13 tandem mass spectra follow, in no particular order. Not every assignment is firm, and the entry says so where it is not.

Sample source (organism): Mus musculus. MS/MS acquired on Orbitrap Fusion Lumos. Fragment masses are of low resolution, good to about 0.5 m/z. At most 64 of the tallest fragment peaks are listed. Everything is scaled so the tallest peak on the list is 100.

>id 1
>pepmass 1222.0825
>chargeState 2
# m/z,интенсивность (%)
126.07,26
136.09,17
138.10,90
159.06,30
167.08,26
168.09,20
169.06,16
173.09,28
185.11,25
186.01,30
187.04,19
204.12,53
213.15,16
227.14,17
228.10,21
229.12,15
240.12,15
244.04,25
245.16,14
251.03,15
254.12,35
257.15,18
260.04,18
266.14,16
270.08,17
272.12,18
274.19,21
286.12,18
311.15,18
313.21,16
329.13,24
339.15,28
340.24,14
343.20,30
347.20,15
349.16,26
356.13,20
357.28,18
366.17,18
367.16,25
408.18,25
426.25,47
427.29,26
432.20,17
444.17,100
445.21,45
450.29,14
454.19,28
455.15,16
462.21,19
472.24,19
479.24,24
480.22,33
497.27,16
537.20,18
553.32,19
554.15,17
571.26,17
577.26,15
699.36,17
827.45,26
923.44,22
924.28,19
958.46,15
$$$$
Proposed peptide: EVGWVQQVPNTTT(ph)PPATLPSSGP, probability 55%; EVGWVQQVPNT(ph)TTPPATLPSSGP, probability 20%; EVGWVQQVPNTT(ph)TPPATLPSSGP, probability 20%
These differ only in where the modification sits.
Measured neutral mass: 2442.150 Da
Fragment ions for the first candidate: 159.06 is imm. W; 173.09 is y2; 260.04 is y3; 286.12 is b3; 329.13 is y4-H2O; 347.20 is y4; 444.17 is y5; 454.19 is b4-H2O; 472.24 is b4; 553.32 is b5-H2O; 571.26 is b5; 699.36 is b6; 827.45 is b7; 923.44 is y10

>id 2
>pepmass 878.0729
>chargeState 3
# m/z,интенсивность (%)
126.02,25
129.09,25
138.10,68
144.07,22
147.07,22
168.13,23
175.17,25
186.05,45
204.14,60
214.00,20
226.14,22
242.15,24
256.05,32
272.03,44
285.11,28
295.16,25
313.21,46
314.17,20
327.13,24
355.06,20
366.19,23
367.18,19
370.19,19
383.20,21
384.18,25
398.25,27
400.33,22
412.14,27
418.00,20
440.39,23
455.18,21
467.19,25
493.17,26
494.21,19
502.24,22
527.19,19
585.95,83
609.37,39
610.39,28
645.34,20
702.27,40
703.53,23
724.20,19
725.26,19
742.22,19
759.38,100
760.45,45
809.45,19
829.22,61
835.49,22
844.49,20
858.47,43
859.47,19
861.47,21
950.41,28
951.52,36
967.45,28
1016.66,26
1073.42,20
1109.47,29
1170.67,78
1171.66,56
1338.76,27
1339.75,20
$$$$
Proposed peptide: (ac)-ASGS(ph)AGKPTGEAASPAPGSAVGGASSQPR, probability 65%; (ac)-AS(ph)GSAGKPTGEAASPAPGSAVGGASSQPR, probability 30%
These differ only in where the modification sits.
Measured neutral mass: 2631.197 Da
Fragment ions for the first candidate: 175.17 is y1; 272.03 is y2; 327.13 is b4-H3PO4; 383.20 is y3-NH3; 398.25 is b5-H3PO4; 400.33 is y3; 440.39 is b9^2+; 455.18 is b6-H3PO4; 585.95 is y13^2+; 645.34 is y6; 702.27 is y7; 759.38 is y8; 760.45 is y8 isotope; 858.47 is y9; 859.47 is y9 isotope; 861.47 is b9-H2O; 967.45 is b11-H3PO4 or y22-H2O^2+; 1016.66 is y11; 1073.42 is y12 or b25^2+; 1109.47 is b13-H3PO4; 1170.67 is y13; 1171.66 is y13 isotope; 1338.76 is y15; 1339.75 is y15 isotope

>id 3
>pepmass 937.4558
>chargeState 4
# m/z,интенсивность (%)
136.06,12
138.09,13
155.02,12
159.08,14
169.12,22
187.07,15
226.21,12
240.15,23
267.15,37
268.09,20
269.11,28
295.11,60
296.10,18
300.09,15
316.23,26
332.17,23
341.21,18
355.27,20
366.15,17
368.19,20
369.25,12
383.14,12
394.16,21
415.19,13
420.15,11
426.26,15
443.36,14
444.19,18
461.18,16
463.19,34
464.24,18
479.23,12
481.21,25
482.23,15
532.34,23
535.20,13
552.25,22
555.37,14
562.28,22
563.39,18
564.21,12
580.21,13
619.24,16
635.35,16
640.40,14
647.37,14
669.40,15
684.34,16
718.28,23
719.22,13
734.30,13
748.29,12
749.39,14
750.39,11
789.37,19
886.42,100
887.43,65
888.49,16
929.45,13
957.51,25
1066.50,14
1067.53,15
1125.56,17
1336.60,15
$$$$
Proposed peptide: no reliable match
Measured neutral mass: 3745.794 Da

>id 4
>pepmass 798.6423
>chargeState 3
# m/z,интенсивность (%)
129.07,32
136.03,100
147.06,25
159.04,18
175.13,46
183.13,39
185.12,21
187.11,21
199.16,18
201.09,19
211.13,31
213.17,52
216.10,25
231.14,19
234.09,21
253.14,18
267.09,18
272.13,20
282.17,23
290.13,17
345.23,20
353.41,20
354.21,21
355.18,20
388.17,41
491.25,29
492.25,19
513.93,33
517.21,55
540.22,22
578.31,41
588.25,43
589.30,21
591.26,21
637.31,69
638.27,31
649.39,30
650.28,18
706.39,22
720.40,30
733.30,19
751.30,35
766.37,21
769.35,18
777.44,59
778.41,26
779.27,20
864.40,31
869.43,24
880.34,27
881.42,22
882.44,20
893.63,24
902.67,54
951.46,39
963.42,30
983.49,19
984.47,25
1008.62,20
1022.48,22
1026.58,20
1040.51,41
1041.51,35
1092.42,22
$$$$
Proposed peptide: no reliable match
Measured neutral mass: 2392.905 Da

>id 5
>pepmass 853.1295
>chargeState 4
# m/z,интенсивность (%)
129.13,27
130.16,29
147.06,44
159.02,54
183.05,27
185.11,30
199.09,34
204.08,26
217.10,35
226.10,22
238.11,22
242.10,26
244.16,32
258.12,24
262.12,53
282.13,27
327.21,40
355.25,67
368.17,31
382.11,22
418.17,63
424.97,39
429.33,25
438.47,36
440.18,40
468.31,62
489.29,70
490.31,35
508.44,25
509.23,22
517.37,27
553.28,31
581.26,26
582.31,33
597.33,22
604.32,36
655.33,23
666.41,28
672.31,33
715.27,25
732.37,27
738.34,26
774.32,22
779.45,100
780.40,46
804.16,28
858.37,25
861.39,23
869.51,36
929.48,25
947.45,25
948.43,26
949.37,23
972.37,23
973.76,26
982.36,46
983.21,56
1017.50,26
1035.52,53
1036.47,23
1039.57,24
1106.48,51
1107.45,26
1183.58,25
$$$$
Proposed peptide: IPSGILES(ph)PASEANPEGHNHWASSEQDAGVDK, probability 75%; IPSGILESPAS(ph)EANPEGHNHWASSEQDAGVDK, probability 20%
These differ only in where the modification sits.
Measured neutral mass: 3408.489 Da
Fragment ions for the first candidate: 129.13 is y1-H2O; 130.16 is y1-NH3; 147.06 is y1; 159.02 is imm. W; 262.12 is y2; 355.25 is b4; 418.17 is y4; 468.31 is b5; 489.29 is y5; 581.26 is b6; 604.32 is y6; 655.33 is y18^3+; 715.27 is y7-NH3 or y13^2+; 732.37 is y7; 779.45 is b8-H3PO4; 780.40 is b8-H3PO4 isotope; 861.39 is y8; 869.51 is y16^2+; 947.45 is b10-H3PO4; 948.43 is y9; 982.36 is y18^2+; 1035.52 is y10; 1036.47 is y10 isotope; 1039.57 is y19^2+; 1106.48 is y11; 1107.45 is y11 isotope

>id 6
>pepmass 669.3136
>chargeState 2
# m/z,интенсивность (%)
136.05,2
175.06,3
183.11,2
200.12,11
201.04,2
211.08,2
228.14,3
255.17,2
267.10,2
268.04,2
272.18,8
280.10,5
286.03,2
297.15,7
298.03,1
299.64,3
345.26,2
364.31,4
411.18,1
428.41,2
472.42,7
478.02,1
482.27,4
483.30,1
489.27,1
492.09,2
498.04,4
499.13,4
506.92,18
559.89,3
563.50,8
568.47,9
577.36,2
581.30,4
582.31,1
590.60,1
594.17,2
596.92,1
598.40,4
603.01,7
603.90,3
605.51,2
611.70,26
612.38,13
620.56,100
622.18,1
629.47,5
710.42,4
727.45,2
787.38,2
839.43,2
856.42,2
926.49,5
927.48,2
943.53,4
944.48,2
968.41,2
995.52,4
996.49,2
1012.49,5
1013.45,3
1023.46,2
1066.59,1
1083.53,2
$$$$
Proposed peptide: RLGGEDGT(ph)TVPR, probability 80%; RLGGEDGTT(ph)VPR, probability 15%
These differ only in where the modification sits.
Measured neutral mass: 1336.613 Da
Fragment ions for the first candidate: 175.06 is y1; 272.18 is y2; 364.31 is y7-H3PO4^2+; 472.42 is y4; 612.38 is y6-H3PO4; 620.56 is prec-H3PO4^2+; 710.42 is y6; 727.45 is y7-H3PO4; 856.42 is y8-H3PO4; 968.41 is b10-H3PO4; 1083.53 is y11-H3PO4

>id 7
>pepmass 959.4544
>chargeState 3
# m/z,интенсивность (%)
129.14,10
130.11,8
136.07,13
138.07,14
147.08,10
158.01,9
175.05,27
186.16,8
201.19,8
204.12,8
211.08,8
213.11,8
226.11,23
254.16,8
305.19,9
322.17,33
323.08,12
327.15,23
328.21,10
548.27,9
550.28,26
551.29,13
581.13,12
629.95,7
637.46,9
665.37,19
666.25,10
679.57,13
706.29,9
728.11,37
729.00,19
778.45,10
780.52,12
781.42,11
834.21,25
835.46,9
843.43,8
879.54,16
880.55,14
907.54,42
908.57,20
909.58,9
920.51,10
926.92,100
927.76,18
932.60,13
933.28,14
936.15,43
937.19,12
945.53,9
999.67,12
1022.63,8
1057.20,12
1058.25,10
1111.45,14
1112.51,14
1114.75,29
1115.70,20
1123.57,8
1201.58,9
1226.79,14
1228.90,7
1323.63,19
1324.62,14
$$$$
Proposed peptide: VARPQILEPRPQS(ph)PDLCDDDVEFR via the M+1 peak, probability 99%
Modifications: phosphorylation on S13; Intensity explained: 57%; Measured neutral mass: 2875.341 Da (M+1 peak)
Fragment ions: 175.05 is y1; 226.11 is y3^2+; 322.17 is y2; 327.15 is b3; 550.28 is y4; 581.13 is b10^2+; 665.37 is b6 or y5; 728.11 is b13-H3PO4^2+; 778.45 is b7; 834.21 is b15-H3PO4^2+; 879.54 is a8; 907.54 is b8; 908.57 is b8 isotope; 926.92 is prec-H3PO4^3+; 936.15 is y16-H3PO4^2+ or y15^2+; 999.67 is b18-H3PO4^2+; 1057.20 is b19-H3PO4^2+ or y18-H3PO4^2+; 1111.45 is y9; 1114.75 is b20-H3PO4^2+; 1226.79 is y20^2+; 1228.90 is b22-H3PO4^2+; 1323.63 is y11; 1324.62 is y11 isotope

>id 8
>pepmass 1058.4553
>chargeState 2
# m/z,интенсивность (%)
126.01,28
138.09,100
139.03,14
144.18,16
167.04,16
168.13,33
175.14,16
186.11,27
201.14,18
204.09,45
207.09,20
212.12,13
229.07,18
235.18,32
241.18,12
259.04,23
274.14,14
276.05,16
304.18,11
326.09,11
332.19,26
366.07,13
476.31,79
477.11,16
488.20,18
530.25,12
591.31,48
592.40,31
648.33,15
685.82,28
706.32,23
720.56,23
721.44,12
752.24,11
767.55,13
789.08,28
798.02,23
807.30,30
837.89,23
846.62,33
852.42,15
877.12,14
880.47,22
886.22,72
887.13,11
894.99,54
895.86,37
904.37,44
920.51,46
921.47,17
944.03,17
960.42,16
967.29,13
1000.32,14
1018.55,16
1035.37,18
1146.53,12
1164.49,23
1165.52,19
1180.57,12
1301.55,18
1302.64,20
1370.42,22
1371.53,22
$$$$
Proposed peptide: no reliable match
Measured neutral mass: 2114.896 Da

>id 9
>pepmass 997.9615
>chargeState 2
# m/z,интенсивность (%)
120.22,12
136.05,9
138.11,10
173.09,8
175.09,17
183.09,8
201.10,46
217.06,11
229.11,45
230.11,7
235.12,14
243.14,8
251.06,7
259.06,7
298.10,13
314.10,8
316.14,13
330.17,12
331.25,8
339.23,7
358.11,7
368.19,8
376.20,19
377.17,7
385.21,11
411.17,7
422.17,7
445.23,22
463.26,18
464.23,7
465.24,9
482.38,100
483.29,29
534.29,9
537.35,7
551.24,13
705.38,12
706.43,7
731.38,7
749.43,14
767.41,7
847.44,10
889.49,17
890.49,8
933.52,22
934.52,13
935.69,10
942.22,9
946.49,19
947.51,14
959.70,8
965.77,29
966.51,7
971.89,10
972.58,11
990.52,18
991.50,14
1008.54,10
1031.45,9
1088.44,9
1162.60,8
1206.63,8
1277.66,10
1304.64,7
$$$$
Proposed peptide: DLFSLDSEGPSPTS(ph)PPLR, probability 85%; DLFSLDSEGPS(ph)PTSPPLR, probability 10%
These differ only in where the modification sits.
Modifications: phosphorylation on S14; Precursor error: +2.5 ppm; Intensity explained: 59%; Measured neutral mass: 1993.908 Da
Fragment ions for the first candidate: 120.22 is imm. F; 175.09 is y1; 201.10 is a2; 229.11 is b2; 358.11 is b3-H2O; 368.19 is y3-NH3; 376.20 is b3; 377.17 is b3 isotope; 385.21 is y3; 445.23 is b4-H2O; 463.26 is b4; 465.24 is y4-NH3; 482.38 is y4; 483.29 is y4 isotope; 749.43 is y7-H3PO4; 847.44 is y7; 889.49 is b8-H2O; 890.49 is b8-H2O isotope; 933.52 is y9-H3PO4; 946.49 is b9-H2O; 947.51 is b9-H2O isotope; 990.52 is y10-H3PO4; 991.50 is y10-H3PO4 isotope; 1031.45 is y9; 1088.44 is y10; 1206.63 is y12-H3PO4; 1304.64 is y12

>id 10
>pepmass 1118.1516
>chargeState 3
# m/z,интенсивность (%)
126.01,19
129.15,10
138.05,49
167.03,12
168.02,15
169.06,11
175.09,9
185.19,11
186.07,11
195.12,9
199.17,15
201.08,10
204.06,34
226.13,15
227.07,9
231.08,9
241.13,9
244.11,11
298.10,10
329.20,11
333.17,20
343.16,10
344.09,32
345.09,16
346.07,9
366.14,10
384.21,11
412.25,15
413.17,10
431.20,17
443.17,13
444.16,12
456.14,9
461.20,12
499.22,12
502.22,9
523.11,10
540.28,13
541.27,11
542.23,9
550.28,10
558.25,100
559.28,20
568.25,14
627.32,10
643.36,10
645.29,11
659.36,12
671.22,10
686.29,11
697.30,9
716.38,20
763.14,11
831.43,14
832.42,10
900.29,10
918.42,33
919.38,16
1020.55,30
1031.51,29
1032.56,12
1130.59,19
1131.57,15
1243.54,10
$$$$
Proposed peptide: unidentified
Measured neutral mass: 3351.433 Da

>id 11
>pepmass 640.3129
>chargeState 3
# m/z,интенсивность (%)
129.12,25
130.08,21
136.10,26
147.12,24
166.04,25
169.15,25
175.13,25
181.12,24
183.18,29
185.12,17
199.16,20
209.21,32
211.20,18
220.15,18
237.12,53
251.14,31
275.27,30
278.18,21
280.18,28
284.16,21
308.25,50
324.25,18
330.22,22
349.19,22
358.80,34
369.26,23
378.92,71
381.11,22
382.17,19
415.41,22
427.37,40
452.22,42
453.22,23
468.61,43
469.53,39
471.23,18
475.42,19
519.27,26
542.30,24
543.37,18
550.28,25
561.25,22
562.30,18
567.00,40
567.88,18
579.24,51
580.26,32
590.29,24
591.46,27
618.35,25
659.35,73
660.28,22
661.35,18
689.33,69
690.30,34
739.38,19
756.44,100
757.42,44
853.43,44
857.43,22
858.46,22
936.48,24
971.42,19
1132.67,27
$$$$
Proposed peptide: VHAYFAPVT(ph)PPPSVGGSR, probability 99%
Modifications: phosphorylation on T9; Precursor error: +1.6 ppm; Intensity explained: 48%; Measured neutral mass: 1917.917 Da
Fragment ions: 136.10 is imm. Y; 175.13 is y1; 209.21 is a2; 237.12 is b2; 280.18 is a3; 308.25 is b3; 330.22 is y7^2+; 378.92 is y8^2+; 427.37 is y9^2+; 471.23 is b4; 562.30 is y6; 567.00 is y12-H3PO4^2+ or y11^2+; 590.29 is a5; 618.35 is b5; 659.35 is y7; 660.28 is y7 isotope; 689.33 is b6; 690.30 is b6 isotope; 739.38 is y8-NH3; 756.44 is y8; 757.42 is y8 isotope; 853.43 is y9; 857.43 is a8; 936.48 is y10-H3PO4

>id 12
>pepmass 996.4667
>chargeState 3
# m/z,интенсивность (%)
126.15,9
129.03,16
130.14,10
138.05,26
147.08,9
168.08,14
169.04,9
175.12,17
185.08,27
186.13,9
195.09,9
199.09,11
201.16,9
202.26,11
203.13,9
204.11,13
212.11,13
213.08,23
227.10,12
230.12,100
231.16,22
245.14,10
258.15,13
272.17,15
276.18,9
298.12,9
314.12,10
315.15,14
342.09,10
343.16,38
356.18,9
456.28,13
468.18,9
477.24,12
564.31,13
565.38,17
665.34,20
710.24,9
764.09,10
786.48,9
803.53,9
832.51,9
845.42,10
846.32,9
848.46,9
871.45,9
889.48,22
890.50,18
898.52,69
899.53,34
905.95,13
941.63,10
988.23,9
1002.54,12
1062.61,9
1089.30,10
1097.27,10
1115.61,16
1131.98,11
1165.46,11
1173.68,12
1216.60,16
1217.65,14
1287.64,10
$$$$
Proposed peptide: DNIIATS(ph)PVDSNHQQATLLSHTSSSQR, probability 90%; DNIIAT(ph)SPVDSNHQQATLLSHTSSSQR, probability 5%
These differ only in where the modification sits.
Modifications: phosphorylation on S7; Precursor error: +0.0 ppm; Intensity explained: 39%; Measured neutral mass: 2986.378 Da
Fragment ions for the first candidate: 175.12 is y1; 212.11 is b2-H2O; 213.08 is b2-NH3; 230.12 is b2; 315.15 is a3; 343.16 is b3; 456.28 is b4; 477.24 is y4; 564.31 is y5; 665.34 is y6; 871.45 is y8-H2O; 889.48 is y8; 941.63 is y17^2+; 1002.54 is y9; 1097.27 is y20^2+; 1115.61 is y10; 1216.60 is y11; 1217.65 is y11 isotope; 1287.64 is y12

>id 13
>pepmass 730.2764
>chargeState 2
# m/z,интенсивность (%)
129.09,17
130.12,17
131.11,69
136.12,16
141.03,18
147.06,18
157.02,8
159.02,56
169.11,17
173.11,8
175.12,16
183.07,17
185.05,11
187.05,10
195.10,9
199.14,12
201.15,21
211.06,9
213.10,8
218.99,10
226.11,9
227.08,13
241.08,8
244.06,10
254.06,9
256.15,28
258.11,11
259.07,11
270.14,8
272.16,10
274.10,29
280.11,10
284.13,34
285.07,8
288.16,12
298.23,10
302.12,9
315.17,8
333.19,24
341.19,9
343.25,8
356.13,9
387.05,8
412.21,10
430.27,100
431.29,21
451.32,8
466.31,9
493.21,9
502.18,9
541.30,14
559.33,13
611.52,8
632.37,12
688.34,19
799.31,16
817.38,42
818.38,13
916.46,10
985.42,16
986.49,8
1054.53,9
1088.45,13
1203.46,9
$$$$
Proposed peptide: SADCS(ph)VEEEPWK, probability 98%
Modifications: phosphorylation on S5; Precursor error: +0.6 ppm; Intensity explained: 48%; Measured neutral mass: 1458.538 Da
Fragment ions: 129.09 is y1-H2O; 131.11 is a2; 141.03 is b2-H2O; 147.06 is y1; 256.15 is b3-H2O; 274.10 is b3; 315.17 is y2-H2O; 333.19 is y2; 412.21 is y3-H2O; 430.27 is y3; 431.29 is y3 isotope; 541.30 is y4-H2O; 559.33 is y4; 688.34 is y5; 817.38 is y6; 818.38 is y6 isotope; 916.46 is y7; 985.42 is y8-H3PO4; 986.49 is y8-H3PO4 isotope; 1088.45 is y9-H3PO4; 1203.46 is y10-H3PO4